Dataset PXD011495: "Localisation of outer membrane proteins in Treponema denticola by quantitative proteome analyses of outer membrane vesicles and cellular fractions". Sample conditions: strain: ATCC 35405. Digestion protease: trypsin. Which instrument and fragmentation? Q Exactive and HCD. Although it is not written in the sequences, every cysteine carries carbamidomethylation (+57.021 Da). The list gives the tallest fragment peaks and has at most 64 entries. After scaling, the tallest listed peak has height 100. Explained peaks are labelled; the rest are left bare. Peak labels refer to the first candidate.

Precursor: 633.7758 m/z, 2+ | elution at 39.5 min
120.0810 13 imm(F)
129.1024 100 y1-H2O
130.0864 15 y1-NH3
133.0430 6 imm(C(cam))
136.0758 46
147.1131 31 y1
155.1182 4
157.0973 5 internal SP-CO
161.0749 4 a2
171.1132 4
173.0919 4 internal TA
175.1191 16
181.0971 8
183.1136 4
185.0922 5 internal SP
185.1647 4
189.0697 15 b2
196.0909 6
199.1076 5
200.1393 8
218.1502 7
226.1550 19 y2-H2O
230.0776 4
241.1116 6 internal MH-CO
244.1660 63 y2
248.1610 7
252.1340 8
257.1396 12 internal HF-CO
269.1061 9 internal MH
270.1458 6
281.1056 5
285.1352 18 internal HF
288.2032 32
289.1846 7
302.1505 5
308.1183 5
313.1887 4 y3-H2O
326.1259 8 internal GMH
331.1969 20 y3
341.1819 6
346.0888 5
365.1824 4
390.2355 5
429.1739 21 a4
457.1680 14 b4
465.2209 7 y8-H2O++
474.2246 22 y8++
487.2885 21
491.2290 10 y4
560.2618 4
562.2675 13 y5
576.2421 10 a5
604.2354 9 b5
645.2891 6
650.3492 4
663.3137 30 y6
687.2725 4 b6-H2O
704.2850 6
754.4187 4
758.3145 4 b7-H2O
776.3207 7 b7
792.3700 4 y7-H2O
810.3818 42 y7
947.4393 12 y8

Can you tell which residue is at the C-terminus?
Lysine (K)

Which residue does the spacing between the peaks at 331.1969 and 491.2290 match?
With a residue mass of 160.0306, cysteine (C) with carbamidomethylation matches the gap of 160.0321.

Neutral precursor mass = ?
Mass (neutral) 1265.537 Da, computed as (m/z − 1.00728) × 2.

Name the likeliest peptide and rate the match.
MGMHFTACSPK (0.99)